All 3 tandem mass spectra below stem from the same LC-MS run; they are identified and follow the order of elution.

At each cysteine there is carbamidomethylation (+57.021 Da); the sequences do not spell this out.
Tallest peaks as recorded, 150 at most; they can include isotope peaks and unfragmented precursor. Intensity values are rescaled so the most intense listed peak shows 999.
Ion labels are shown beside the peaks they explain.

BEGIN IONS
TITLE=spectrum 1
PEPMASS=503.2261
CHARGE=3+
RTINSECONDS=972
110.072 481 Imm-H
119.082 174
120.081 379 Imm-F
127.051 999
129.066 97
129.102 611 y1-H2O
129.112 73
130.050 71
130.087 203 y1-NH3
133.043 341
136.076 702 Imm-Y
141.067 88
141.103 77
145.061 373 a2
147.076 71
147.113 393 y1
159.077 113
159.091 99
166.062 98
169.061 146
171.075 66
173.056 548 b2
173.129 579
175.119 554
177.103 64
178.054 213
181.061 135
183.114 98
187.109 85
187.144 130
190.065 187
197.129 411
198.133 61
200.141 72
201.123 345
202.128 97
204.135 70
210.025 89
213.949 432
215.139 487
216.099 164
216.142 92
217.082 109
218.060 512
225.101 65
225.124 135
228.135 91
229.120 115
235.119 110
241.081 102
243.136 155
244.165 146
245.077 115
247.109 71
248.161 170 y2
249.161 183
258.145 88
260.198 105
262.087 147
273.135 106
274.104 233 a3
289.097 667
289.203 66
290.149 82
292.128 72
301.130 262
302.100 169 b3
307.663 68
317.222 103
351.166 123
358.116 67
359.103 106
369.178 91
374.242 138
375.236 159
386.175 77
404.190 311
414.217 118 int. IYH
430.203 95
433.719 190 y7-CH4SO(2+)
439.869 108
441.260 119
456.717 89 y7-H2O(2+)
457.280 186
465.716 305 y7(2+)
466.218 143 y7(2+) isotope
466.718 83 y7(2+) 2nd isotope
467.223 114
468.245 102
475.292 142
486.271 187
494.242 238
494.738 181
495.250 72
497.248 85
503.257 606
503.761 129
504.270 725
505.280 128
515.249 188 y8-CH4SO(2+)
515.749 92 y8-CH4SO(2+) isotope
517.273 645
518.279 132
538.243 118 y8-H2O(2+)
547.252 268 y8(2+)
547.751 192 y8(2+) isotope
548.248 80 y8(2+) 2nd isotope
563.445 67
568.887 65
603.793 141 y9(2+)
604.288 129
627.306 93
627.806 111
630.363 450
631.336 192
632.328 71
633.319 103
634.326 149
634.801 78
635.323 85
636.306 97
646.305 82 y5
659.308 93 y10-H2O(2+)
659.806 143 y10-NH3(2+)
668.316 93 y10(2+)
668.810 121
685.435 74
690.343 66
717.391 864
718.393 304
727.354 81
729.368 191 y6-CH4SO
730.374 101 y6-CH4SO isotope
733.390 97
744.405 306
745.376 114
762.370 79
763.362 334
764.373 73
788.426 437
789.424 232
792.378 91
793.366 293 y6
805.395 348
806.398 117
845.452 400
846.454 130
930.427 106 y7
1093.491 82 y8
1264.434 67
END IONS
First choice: GDEIYHFNM(+15.99)HTK [secure, 99%]

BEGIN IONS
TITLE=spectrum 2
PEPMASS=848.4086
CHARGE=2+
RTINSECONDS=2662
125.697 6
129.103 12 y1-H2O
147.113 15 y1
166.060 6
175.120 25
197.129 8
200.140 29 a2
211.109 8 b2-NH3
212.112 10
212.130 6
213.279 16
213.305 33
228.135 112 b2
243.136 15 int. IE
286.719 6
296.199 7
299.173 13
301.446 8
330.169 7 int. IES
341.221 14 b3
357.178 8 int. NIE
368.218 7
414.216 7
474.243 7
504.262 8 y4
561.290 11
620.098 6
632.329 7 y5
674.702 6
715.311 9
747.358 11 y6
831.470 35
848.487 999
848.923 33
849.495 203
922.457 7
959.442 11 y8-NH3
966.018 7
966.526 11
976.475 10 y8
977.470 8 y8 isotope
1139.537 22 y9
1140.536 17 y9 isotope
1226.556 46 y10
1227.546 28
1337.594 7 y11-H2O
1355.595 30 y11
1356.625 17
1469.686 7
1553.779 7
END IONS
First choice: LNIESYQTDQDIEK [secure, 99%]

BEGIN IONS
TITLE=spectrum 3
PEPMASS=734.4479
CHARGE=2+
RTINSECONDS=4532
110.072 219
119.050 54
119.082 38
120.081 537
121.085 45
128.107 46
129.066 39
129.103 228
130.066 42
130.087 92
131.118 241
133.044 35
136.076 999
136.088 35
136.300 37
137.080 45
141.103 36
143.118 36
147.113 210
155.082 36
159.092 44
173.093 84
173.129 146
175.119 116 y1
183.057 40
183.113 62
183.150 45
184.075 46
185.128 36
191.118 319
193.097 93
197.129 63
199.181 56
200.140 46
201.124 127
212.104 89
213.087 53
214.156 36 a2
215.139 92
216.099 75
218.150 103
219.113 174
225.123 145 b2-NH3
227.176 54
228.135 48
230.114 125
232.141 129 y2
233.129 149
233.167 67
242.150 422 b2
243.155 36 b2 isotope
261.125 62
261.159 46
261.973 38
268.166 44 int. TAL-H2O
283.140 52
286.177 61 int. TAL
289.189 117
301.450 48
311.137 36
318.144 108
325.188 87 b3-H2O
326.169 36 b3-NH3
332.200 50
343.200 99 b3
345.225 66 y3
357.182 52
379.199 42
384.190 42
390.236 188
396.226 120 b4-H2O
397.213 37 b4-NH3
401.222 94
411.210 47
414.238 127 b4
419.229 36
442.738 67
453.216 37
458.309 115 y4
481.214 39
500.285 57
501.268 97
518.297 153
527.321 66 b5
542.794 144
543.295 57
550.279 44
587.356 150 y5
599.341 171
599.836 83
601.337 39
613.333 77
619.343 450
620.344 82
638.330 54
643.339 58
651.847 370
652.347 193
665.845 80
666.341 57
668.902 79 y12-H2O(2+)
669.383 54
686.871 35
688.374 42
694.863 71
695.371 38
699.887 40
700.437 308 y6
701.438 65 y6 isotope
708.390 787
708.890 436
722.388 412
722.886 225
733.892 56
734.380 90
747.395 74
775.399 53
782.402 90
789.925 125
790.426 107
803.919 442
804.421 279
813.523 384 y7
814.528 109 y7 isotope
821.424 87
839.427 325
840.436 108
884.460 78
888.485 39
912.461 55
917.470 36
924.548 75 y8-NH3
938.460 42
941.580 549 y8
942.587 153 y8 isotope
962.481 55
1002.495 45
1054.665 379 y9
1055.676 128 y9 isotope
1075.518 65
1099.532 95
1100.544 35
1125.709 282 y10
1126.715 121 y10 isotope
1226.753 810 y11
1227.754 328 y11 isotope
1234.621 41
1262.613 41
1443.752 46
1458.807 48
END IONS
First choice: LQTALQIIELLGR [secure, 99%]

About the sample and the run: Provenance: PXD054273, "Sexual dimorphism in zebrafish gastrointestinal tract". Source organism: Danio rerio. Sample conditions: material: gastrointestinal tract. The proteins underwent trypsin digestion. MS2 spectra: HCD, acquired on Q Exactive HF.